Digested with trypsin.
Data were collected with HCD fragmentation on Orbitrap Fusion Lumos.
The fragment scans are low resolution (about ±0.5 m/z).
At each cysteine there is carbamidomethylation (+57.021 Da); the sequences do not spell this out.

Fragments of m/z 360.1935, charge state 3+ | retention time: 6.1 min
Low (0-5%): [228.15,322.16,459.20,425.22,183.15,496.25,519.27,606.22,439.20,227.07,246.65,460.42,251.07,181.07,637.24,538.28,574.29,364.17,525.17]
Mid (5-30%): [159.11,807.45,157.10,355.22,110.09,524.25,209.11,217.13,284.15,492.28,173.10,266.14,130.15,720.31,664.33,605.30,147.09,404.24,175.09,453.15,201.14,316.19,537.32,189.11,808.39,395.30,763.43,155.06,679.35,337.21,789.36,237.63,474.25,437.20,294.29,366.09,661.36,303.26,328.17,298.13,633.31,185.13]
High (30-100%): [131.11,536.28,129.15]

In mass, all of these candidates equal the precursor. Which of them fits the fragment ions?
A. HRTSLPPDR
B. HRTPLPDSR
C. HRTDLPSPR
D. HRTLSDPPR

Select B (HRTPLPDSR).

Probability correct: 90%
Peak identities:
m/z 157.10: y1-H2O
m/z 110.09: immonium H
m/z 492.28: b4
m/z 266.14: a2
m/z 605.30: b5
m/z 175.09: y1
m/z 453.15: b8^2
m/z 189.11: y3^2 or b3-H2O^2
m/z 395.30: b3
m/z 303.26: b5^2
m/z 606.22: b5 iso1
m/z 246.65: b4^2